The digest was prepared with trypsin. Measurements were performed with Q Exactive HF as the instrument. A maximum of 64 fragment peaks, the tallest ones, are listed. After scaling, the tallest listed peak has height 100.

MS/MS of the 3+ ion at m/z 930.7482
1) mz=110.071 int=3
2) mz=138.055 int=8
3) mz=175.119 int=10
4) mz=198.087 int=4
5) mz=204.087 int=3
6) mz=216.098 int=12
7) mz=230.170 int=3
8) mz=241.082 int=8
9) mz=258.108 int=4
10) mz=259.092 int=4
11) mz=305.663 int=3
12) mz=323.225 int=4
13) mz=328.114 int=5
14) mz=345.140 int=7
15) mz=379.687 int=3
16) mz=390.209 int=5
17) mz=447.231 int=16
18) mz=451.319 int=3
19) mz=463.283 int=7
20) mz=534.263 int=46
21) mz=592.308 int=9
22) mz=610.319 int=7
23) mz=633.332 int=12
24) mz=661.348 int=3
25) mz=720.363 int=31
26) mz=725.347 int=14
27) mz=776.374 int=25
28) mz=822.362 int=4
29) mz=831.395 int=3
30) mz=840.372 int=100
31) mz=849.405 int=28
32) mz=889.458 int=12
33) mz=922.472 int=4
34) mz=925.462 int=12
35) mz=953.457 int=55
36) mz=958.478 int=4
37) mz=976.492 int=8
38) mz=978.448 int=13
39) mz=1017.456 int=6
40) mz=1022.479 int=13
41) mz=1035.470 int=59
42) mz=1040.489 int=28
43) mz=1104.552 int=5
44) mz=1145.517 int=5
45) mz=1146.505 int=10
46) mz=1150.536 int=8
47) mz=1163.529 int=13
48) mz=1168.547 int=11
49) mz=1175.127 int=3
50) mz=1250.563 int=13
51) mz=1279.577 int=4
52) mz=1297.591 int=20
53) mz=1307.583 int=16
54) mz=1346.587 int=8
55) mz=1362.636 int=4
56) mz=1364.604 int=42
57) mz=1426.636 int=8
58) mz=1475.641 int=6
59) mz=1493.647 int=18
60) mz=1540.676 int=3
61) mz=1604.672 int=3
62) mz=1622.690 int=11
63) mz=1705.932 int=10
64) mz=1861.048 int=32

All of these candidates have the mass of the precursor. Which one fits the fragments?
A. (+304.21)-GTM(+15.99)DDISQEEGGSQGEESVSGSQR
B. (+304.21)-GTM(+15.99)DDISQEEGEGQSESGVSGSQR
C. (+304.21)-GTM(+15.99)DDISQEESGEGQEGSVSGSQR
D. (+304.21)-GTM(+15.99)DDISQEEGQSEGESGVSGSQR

Selected: A, (+304.21)-GTM(+15.99)DDISQEEGGSQGEESVSGSQR. Matched ions (b and y): 25 for A, 18 for B, 18 for C and 18 for D.

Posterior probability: 99%
Peak identities: [(175.12, "y1 +R"), (390.21, "y3 +SQ"), (447.23, "y4 +G"), (534.26, "y5 +S"), (633.33, "y6 +V"), (720.36, "y7 +S"), (849.41, "y8 +E"), (978.45, "y9 +E"), (1035.47, "y10 +G"), (1163.53, "y11 +Q"), (1250.56, "y12 +S"), (1307.58, "y13 +G"), (1364.60, "y14 +G"), (1493.65, "y15 +E"), (1622.69, "y16 +E"), (463.28, "b2 +(+304.21)-GT"), (610.32, "b3 +M(+15.99)"), (725.35, "b4 +D"), (840.37, "b5 +D"), (953.46, "b6 +I"), (1040.49, "b7 +S"), (1168.55, "b8 +Q"), (1297.59, "b9 +E"), (1426.64, "b10 +E"), (1540.68, "b12 +GG"), (831.40, "y8-H2O"), (1017.46, "y10-H2O"), (1145.52, "y11-H2O"), (1146.51, "y11-NH3"), (1346.59, "y14-H2O"), (1475.64, "y15-H2O"), (1604.67, "y16-H2O"), (592.31, "b3-H2O"), (661.35, "b4-CH4SO"), (776.37, "b5-CH4SO"), (822.36, "b5-H2O"), (889.46, "b6-CH4SO"), (976.49, "b7-CH4SO"), (1022.48, "b7-H2O"), (1104.55, "b8-CH4SO"), (1150.54, "b8-H2O"), (1279.58, "b9-H2O"), (1362.64, "b10-CH4SO"), (925.46, "a6"), (198.09, "int SQ-H2O"), (216.10, "int SQ"), (241.08, "int EE-H2O"), (258.11, "int QE"), (259.09, "int EE"), (345.14, "int SQE")]